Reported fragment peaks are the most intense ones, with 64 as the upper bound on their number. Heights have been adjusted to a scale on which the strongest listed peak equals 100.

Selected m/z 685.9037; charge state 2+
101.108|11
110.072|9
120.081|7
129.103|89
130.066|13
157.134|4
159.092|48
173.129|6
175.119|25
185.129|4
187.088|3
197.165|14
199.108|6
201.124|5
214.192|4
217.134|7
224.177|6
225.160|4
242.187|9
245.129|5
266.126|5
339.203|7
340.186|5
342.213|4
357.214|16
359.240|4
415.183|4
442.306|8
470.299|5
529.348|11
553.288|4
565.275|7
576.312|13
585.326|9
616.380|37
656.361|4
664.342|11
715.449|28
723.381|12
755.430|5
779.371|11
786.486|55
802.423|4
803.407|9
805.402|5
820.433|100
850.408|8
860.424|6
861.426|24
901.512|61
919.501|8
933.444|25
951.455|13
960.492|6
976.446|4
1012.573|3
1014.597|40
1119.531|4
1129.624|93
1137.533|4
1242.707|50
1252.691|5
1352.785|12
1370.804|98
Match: KLDLDAVSGILAR 99%
Modified residues: none | Elemental formula: C60H107N17O19 | Monoisotopic mass: 1369.7929 Da | Bond coverage: 10 of 12 | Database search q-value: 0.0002 | Neutral mass: 1369.793 Da | Residues whose order the peaks leave open: G9-I10, L11-A12
Peaks accounted for:
101.108  a1
157.134  int(LA-CO)
175.119  y1
185.129  int(LA)
214.192  a2
224.177  b2-H2O
225.160  b2-NH3
242.187  b2
339.203  b3-H2O
340.186  b3-NH3
342.213  y3-NH3
357.214  b3
359.240  y3
415.183  int(DLDA)
442.306  a4
470.299  b4
529.348  y5
585.326  b5
616.380  y6
656.361  b6
715.449  y7
755.430  b7
786.486  y8
901.512  y9
1012.573  b10
1014.597  y10
1129.624  y11
1242.707  y12
1370.804  parent

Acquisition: Taxonomy: Streptomyces rimosus subsp. rimosus. Conditions of this sample: material: cells. Enzyme: trypsin. The experiment used Q Exactive HF as its mass spectrometer. Processing: isotope clusters collapsed and converted to charge 1; other peaks left as measured.